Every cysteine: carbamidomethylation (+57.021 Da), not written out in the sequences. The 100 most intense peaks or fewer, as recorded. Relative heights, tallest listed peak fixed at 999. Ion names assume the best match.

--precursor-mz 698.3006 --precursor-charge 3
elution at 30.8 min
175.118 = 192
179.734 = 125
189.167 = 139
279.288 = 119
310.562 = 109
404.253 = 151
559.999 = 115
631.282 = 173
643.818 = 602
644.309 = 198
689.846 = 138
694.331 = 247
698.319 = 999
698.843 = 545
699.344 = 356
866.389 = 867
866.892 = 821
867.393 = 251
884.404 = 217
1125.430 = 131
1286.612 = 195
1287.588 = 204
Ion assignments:
| m/z | ion |
|---|---|
| 866.389 | y15++ |
| 866.892 | y15++ 13C |
| 643.818 | y11++ |
| 867.393 | y15++ 13C2 |
| 694.331 | y12++ |
| 1286.612 | y11 |
| 175.118 | y1 |
Peptide candidates:
1. NSCPSCTPGQTQHYKGDR (prob. 60%)
Measured neutral mass: 2091.880 Da

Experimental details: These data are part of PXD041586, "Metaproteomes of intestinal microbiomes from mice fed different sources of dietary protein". Sample details: strain: C57BL/6J; material: feces; treatment: 20% casein protein diet. Cleaved with trypsin. The mass spectrometer used was Q Exactive HF, with HCD as the fragmentation method.